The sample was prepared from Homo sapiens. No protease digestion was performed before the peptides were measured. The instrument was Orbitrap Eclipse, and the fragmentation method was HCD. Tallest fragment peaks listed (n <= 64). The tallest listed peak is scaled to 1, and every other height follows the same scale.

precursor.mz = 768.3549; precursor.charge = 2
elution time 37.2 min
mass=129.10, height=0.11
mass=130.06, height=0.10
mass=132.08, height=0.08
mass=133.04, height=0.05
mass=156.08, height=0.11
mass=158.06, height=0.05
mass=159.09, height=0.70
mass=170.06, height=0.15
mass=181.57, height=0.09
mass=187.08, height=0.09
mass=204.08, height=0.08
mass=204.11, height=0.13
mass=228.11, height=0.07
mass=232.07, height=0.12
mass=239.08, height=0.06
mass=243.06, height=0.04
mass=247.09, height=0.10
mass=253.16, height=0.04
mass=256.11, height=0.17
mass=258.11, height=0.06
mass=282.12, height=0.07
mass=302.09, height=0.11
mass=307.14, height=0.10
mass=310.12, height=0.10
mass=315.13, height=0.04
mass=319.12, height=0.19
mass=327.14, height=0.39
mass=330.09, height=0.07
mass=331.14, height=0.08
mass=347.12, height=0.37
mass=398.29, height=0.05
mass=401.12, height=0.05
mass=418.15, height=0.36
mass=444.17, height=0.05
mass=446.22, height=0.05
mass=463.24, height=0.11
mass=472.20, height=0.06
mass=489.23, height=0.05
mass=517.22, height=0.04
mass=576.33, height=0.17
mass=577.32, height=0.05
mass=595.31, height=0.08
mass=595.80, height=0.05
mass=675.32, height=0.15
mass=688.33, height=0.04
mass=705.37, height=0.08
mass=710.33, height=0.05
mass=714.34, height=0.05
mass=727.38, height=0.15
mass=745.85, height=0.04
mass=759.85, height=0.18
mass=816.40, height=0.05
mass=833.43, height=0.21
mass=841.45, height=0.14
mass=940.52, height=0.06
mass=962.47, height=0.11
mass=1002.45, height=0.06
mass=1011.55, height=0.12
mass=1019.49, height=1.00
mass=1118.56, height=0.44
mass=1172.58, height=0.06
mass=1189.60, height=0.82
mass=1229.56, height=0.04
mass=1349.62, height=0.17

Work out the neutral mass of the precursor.
The expression (m/z − 1.00728) × 2 evaluates to 1534.695 Da.

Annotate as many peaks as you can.
133.04 immonium C(cam); 159.09 immonium W; 232.07 C[Carbamidomethyl]A internal; 258.11 EQ internal; 307.14 y2; 315.13 GEQ internal; 319.12 a2; 331.14 C[Carbamidomethyl]AV internal; 347.12 b2; 418.15 b3; 446.22 y3-17; 463.24 y3; 517.22 b4; 576.33 y4; 595.31 y10^2; 675.32 y11^2; 705.37 y5; 759.85 prec-17^2; 816.40 y6-17; 833.43 y6; 962.47 y7; 1019.49 y8; 1118.56 y9; 1172.58 y10-17; 1189.60 y10; 1229.56 b10; 1349.62 y11

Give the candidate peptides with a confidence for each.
{"WC[Carbamidomethyl]AVGEQELRKC[Carbamidomethyl]": "very strong"}

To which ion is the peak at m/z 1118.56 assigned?
m/z 1118.56 is due to y9, that is, the last 9 residues (VGEQELRKC), charge 1+.

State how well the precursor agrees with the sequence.
A theoretical m/z of 768.3583 puts the error at -4.4 ppm.